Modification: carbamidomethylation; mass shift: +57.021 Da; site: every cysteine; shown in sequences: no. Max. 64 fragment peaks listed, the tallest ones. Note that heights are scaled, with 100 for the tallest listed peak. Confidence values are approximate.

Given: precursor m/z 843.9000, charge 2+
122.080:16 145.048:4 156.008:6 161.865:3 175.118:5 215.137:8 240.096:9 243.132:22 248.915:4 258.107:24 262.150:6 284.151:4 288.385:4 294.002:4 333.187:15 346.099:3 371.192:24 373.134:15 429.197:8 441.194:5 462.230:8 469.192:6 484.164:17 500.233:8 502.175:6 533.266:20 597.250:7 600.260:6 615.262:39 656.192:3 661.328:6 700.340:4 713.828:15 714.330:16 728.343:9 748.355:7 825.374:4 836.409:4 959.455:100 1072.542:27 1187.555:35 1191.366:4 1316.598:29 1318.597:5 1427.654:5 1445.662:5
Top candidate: IEQEDINPSQAEASR
Confidence: 99%
Modifications: none | Elemental formula: C68H111N21O29 | Calculated monoisotopic mass: 1685.7857 Da | Matched intensity: 79% | Backbone bonds with an ion: 12 of 14 | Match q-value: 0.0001 | Species: Synechocystis sp. | Neutral mass: 1685.785 Da
Annotated peaks: 175.118 is y1 | 215.137 is a2 | 240.096 is internal EQ-H2O | 243.132 is b2 | 258.107 is internal EQ | 262.150 is y2 | 333.187 is y3 | 371.192 is b3 | 373.134 is internal QED | 462.230 is y4 | 500.233 is b4 | 502.175 is internal EQED | 533.266 is y5 | 597.250 is b5-H2O | 615.262 is b5 | 661.328 is y6 | 713.828 is y13-H2O²⁺ | 714.330 is y13-NH3²⁺ | 728.343 is b6 | 748.355 is y7 | 959.455 is y9 | 1072.542 is y10 | 1187.555 is y11 | 1316.598 is y12

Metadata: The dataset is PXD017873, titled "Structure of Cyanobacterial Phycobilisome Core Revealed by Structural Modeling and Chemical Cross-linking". The biological material was derived from Synechocystis sp. PCC 6803 substr. GT-S. The sample: treatment: BS3 chemical cross-linking. Digestion enzyme: trypsin. Instrument used: Q Exactive HF.